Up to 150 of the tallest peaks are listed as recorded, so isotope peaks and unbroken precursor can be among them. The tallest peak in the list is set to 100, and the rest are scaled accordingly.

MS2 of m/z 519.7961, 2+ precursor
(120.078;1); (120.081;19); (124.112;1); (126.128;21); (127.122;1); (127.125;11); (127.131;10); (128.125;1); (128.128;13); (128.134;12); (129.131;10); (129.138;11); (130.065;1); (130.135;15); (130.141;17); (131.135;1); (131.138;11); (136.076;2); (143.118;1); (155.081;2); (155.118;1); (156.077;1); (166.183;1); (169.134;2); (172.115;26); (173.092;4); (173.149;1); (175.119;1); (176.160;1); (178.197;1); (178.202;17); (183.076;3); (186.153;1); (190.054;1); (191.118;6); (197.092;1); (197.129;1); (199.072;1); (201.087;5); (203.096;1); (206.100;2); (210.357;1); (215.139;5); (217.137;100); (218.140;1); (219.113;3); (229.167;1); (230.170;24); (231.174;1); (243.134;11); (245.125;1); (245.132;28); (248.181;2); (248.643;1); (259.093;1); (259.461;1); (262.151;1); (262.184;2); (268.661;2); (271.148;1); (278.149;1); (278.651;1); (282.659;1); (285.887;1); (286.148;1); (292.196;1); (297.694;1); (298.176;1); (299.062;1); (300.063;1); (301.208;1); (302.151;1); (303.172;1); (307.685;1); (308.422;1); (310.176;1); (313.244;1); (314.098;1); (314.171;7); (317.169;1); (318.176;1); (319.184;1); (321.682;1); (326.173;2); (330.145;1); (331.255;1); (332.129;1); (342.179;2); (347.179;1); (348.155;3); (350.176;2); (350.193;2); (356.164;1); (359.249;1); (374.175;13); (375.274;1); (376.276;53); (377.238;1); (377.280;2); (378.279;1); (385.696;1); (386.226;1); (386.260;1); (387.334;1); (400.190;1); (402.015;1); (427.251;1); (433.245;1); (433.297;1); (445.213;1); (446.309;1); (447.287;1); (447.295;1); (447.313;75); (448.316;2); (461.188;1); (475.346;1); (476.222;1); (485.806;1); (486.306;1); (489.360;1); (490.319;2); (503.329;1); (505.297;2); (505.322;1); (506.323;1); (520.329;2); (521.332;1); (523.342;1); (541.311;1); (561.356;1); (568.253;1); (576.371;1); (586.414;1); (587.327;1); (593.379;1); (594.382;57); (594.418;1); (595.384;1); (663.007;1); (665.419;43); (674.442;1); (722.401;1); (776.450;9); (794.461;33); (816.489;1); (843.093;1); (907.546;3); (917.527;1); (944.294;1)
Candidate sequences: {"MLEAFAK[+229.1629]": "99%"}
Molecular formula: C45[13C]4H80N9[15N]O12S
Precursor error: -0.6 ppm
Bonds covered: 6 of 6
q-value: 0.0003
Taxon: Mus musculus
Neutral mass: 1037.578 Da
Order not fixed by the main ion series: none
What each peak is: 376.276 = y(1) | 447.313 = y(2) | 594.382 = y(3) | 665.419 = y(4) | 794.461 = y(5) | 907.546 = y(6) | 245.132 = b(2) | 374.175 = b(3) | 445.213 = b(4) | 359.249 = y(1)-NH3 | 576.371 = y(3)-H2O | 776.450 = y(5)-H2O | 356.164 = b(3)-H2O | 217.137 = a(2) | 173.092 = EA-CO internal | 183.076 = EA-H2O internal | 191.118 = AF-CO internal | 201.087 = EA internal | 215.139 = LE-CO internal | 219.113 = AF internal | 243.134 = LE internal | 314.171 = LEA internal | 330.145 = EAF-H2O internal | 348.155 = EAF internal | 120.081 = immonium F | 230.170 = tag ion | 126.128 = reporter | 127.122 = reporter | 127.125 = reporter | 127.131 = reporter | 128.125 = reporter | 128.128 = reporter | 128.134 = reporter | 129.131 = reporter | 129.138 = reporter | 130.135 = reporter | 130.141 = reporter | 131.135 = reporter | 131.138 = reporter | 218.140 = a(2) iso1 | 231.174 = tag ion iso1 | 377.280 = y(1) iso1 | 378.279 = y(1) iso2 | 448.316 = y(2) iso1 | 595.384 = y(3) iso1

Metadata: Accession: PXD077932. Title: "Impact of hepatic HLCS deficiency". The sample comes from Mus musculus. Recorded for this sample: run type: fraction series; material: liver; genotype: Hlcs floxed; time: 24 h fasted; tmt mix: eGFP-injected control and iCre-injected Hlcs liver knockout; fraction: 5. Digestion: trypsin. Spectra were acquired by HCD fragmentation; the instrument was Orbitrap Fusion Lumos.